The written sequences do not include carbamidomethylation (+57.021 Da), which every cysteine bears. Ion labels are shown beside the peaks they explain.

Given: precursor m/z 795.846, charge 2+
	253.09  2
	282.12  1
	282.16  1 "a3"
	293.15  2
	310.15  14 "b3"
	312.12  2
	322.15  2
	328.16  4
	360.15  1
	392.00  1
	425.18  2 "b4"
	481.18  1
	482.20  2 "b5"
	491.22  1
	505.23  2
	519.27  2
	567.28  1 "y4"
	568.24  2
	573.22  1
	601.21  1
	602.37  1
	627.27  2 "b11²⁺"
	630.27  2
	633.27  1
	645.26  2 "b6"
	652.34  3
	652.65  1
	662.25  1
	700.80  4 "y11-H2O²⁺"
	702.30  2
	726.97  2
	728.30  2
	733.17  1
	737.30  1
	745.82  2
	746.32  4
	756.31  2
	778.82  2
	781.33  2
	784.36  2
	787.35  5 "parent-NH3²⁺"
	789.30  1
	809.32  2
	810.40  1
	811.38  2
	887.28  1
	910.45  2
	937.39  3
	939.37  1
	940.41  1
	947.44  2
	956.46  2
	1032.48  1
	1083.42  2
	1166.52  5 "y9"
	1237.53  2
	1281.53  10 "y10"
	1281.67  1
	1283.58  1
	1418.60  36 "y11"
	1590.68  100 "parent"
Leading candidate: TAHN(+0.98)GYYESQTYR [very high]
Modifications: deamidation on N4
Formula: C69H95N19O25
Monoisotopic mass: 1589.6747 Da
Intensity explained: 69%
Backbone bonds with an ion: 7 of 12
Protein: 17 kDa surface antigen (CCNA_01386, A0A0H3C987)
Position in protein: 124-136
Residues the ladder does not order: T1-A2, Y7-S9, Q10-T11, Y12-R13

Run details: Species: Caulobacter vibrioides NA1000. Proteolytic enzyme: trypsin. MS/MS acquired on timsTOF Pro.